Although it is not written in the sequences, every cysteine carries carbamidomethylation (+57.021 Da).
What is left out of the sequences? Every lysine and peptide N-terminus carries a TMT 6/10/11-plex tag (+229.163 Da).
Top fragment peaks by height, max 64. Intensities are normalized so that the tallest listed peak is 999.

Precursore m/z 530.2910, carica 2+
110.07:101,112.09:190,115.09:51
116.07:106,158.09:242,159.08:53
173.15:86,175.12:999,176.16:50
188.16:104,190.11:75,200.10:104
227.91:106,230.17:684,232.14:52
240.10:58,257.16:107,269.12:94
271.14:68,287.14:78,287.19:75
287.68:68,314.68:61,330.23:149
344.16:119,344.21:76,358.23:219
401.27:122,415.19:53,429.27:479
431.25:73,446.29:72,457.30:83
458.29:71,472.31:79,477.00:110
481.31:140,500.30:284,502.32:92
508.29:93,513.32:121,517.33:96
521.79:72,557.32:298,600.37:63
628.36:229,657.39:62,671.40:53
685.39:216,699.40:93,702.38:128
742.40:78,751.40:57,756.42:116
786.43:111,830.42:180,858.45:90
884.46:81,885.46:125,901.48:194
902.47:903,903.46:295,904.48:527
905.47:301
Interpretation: GAAAQAGER
Confidence: 99%
Close rivals: nothing close
Molecular formula: C40[13C]4H75N14[15N]O15 | Monoisotopic mass: 1058.5672 Da | Intensity explained: 43% | From protein: Msx2-interacting protein (SPEN, Q96T58) | Residues: 2104-2112 | Species: Homo sapiens | Residues whose order the peaks leave open: none
Interpreted peaks:
110.07:101 n/a,112.09:190 immonium R-NH3,115.09:51 n/a
116.07:106 n/a,158.09:242 y1-NH3,159.08:53 n/a
173.15:86 n/a,175.12:999 y1,176.16:50 n/a
188.16:104 n/a,190.11:75 n/a,200.10:104 n/a
227.91:106 n/a,230.17:684 intact tag,232.14:52 n/a
240.10:58 n/a,257.16:107 n/a,269.12:94 n/a
271.14:68 AAQ internal,287.14:78 y2-NH3,287.19:75 b1
287.68:68 n/a,314.68:61 n/a,330.23:149 a2
344.16:119 y3-NH3,344.21:76 n/a,358.23:219 b2
401.27:122 a3,415.19:53 y4-NH3,429.27:479 b3
431.25:73 n/a,446.29:72 n/a,457.30:83 n/a
458.29:71 n/a,472.31:79 a4,477.00:110 n/a
481.31:140 n/a,500.30:284 b4,502.32:92 n/a
508.29:93 n/a,513.32:121 n/a,517.33:96 n/a
521.79:72 n/a,557.32:298 n/a,600.37:63 a5
628.36:229 b5,657.39:62 n/a,671.40:53 a6
685.39:216 n/a,699.40:93 b6,702.38:128 n/a
742.40:78 n/a,751.40:57 n/a,756.42:116 b7
786.43:111 n/a,830.42:180 n/a,858.45:90 n/a
884.46:81 n/a,885.46:125 b8,901.48:194 n/a
902.47:903 n/a,903.46:295 n/a,904.48:527 n/a
905.47:301 n/a

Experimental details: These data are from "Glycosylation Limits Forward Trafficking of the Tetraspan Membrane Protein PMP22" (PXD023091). The analysed material came from Homo sapiens. Sample details: strain: HEK293; material: cell lysate; treatment: anti-myc co-immunoprecipitation (PMP22 bait); extract: anti-myc immunoprecipitate; method: TMT 6-plex, MudPIT LC-MS/MS. Cleavage enzyme: trypsin. Fragmentation used: HCD.